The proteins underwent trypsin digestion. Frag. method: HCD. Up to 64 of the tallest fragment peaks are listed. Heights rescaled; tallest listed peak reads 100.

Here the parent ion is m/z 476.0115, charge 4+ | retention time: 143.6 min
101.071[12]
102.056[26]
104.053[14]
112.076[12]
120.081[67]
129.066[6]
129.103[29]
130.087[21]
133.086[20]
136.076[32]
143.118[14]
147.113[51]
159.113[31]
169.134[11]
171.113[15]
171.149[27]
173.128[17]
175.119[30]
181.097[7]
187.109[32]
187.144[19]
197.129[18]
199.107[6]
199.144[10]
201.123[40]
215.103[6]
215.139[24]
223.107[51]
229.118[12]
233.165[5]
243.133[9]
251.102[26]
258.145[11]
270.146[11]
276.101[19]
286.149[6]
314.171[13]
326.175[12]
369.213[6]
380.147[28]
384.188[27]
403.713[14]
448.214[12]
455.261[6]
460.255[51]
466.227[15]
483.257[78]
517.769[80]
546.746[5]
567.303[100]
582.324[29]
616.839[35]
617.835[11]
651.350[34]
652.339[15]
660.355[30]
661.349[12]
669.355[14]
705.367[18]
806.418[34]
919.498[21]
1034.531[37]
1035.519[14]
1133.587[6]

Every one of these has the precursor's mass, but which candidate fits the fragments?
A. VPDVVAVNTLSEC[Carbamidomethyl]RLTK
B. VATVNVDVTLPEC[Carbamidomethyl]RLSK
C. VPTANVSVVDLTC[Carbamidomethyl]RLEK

The peptide is VPTANVSVVDLTC[Carbamidomethyl]RLEK (C). Number of matched b and y ions: 4 for A, 2 for B and 16 for C.

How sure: 98%
Annotated peaks: 567.30 y_9²⁺, 517.77 y_8²⁺, 483.26 b_5, 460.26 y_7²⁺, 147.11 y_1, 201.12 int(DL-CO), 1034.53 y_8, 616.84 y_10²⁺, 806.42 y_6, 651.35 b_7-H2O, 187.11 int(VS), 159.11 int(VS-CO), 660.36 y_11²⁺, 582.32 b_6, 129.10 y_1-H2O, 171.15 int(VV-CO), 384.19 int(PTAN), 102.06 immonium E, 215.14 int(LT), 919.50 y_7, 130.09 y_1-NH3, 187.14 int(LT-CO), 705.37 y_5, 197.13 b_2, 466.23 b_5-NH3, 171.11 int(PT-CO), 403.71 y_6²⁺, 669.36 b_7, 314.17 int(VVD), 229.12 int(DL), 258.15 y_2-H2O, 270.15 int(PTA), 169.13 a_2, 199.14 int(VV), 243.13 int(LE), 181.10 int(PT-H2O), 199.11 int(PT), 215.10 int(VD), 369.21 b_4, 455.26 a_5